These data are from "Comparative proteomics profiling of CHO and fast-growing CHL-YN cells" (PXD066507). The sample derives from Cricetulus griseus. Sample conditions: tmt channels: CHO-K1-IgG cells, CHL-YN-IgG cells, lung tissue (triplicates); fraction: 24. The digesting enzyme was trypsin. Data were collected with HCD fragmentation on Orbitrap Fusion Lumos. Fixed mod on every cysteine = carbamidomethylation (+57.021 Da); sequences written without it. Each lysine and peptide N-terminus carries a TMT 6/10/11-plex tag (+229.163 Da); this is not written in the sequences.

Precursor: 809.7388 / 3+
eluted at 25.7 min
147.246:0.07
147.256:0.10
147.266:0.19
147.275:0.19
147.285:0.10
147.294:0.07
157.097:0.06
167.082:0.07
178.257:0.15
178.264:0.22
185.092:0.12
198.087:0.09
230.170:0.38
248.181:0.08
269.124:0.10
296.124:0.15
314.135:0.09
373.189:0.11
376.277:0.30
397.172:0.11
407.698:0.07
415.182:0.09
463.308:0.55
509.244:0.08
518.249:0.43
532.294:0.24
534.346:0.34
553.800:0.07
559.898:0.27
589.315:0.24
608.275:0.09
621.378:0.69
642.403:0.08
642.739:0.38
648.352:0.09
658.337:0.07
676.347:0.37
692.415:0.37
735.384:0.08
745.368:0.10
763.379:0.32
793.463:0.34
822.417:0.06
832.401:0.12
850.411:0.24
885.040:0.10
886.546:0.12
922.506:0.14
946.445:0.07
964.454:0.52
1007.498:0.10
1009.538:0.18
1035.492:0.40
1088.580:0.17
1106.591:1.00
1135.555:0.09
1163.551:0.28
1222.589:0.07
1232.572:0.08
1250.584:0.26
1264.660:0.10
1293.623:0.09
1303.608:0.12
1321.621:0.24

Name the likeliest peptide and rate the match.
SSQGSSSNAQSAPSETASASK
Match probability: 0.99

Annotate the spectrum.
int. PS-CO (157.097), int. PS-H2O (167.082), int. PS (185.092), whole tag (230.170), int. PSE-H2O (296.124), int. PSE (314.135), y1 (376.277), int. PSET (415.182), y2 (463.308), b3 (532.294), y3 (534.346), y9++ (553.800), b4 (589.315), y4 (621.378), a5 (648.352), b5-H2O (658.337), b5 (676.347), y5 (692.415), a6 (735.384), b6-H2O (745.368), b6 (763.379), y6 (793.463), a7 (822.417), b7-H2O (832.401), b7 (850.411), y7 (922.506), b8-H2O (946.445), b8 (964.454), a9 (1007.498), y8 (1009.538), b9 (1035.492), y9-H2O (1088.580), y9 (1106.591), a10 (1135.555), b10 (1163.551), a11 (1222.589), b11-H2O (1232.572), b11 (1250.584), y11 (1264.660), a12 (1293.623), b12-H2O (1303.608), b12 (1321.621)

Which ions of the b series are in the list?
b3, b4, b5, b6, b7, b8, b9, b10, b11 and b12.

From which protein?
Protein kinase C-binding protein 1 isoform X1 (Zmynd8, A0A9J7GD89), residues 1137 to 1157 (other genes whose proteins hold it: 1).

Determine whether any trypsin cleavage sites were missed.
None were missed.